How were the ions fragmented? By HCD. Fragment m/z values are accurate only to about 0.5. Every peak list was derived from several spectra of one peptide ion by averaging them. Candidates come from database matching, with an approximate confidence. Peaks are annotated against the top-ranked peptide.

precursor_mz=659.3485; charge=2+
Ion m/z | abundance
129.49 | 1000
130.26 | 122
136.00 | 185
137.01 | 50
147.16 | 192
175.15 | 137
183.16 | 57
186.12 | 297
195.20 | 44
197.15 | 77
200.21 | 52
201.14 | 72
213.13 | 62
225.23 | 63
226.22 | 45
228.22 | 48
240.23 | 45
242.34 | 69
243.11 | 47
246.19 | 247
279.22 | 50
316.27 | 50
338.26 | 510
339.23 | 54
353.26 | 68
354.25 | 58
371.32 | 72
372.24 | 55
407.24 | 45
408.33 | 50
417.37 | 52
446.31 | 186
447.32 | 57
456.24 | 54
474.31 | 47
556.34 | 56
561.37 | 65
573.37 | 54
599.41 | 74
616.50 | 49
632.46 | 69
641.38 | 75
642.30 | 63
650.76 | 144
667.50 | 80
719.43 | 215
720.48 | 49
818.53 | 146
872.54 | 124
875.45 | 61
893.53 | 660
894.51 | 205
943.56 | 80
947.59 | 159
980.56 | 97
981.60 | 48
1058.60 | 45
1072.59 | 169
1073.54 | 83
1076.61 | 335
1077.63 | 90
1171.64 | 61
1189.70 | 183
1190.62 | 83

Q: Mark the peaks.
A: y1 147.16; b2-NH3 225.23; y2-H2O 228.22; b2 242.34; y2 246.19; b3-H2O 353.26; b3 371.32; y4 446.31; y4 isotope 447.32; y9++ 474.31; y5 561.37; b5 599.41; y6 632.46; p-H2O++ 650.76; y7 719.43; y7 isotope 720.48; y8 818.53; b8 872.54; b9 943.56; y9 947.59; y10-H2O 1058.60; b10 1072.59; b10 isotope 1073.54; y10 1076.61; y10 isotope 1077.63; y11 1189.70; y11 isotope 1190.62

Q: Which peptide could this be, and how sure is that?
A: KLEEVSADAEVK (almost certain)

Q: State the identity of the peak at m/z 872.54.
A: Assignment for m/z 872.54: b8, i.e. the first 8 residues (KLEEVSAD), charge 1+.

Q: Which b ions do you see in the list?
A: b2, b3, b5, b8, b9 and b10.